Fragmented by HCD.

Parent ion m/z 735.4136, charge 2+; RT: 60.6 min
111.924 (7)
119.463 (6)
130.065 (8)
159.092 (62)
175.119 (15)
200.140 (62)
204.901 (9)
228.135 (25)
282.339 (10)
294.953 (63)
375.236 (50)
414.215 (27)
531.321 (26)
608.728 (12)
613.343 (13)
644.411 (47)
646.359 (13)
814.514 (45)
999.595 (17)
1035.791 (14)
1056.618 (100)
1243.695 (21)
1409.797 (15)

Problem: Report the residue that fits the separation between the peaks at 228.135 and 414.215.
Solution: With a residue mass of 186.079, tryptophan (W) matches the gap of 186.080.

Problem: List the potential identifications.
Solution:
1) NLWGGQGLLGVSIR - confident

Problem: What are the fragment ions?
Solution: y11 at 1056.618; a2 at 200.140; W immonium at 159.092; y3 at 375.236; y6 at 644.411; y8 at 814.514; b3 at 414.215; y5 at 531.321; b2 at 228.135; y10 at 999.595; y1 at 175.119; y12-NH3++ at 613.343

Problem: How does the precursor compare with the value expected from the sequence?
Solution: Theoretical m/z 735.4148; mass error -1.6 ppm.

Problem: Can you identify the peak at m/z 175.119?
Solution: Peak at m/z 175.119, assigned y1: the last residue (R), charge 1+.

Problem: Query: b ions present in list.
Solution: b2 and b3.